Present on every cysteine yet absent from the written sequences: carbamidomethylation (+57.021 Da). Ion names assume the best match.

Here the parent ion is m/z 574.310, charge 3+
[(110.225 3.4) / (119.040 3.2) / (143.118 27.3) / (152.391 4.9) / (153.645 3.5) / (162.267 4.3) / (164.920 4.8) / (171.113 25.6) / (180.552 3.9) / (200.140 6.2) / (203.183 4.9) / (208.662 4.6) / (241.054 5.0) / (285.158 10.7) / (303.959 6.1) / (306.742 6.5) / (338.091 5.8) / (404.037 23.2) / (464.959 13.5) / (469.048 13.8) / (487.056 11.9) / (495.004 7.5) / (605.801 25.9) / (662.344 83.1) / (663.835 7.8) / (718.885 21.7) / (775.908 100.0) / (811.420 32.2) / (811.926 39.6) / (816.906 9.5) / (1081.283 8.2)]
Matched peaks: y10(2+) 605.801; y11(2+) 662.344; y12(2+) 718.885; y13(2+) 775.908; y14(2+) 811.420; b2 171.113; b3 285.158; a2 143.118; int. AK 200.140; y14(2+) 13C 811.926
Match: VANIIAEVAKNEFM[Oxidation]R (probable)
PTMs: oxidation on M14
Source protein: Rap1 GTPase-GDP dissociation stimulator 1 (RAP1GDS1, P52306)
Protein's organism: Homo sapiens

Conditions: The sample was taken from Homo sapiens. For digestion, trypsin was used. Note that fragmentation was by HCD.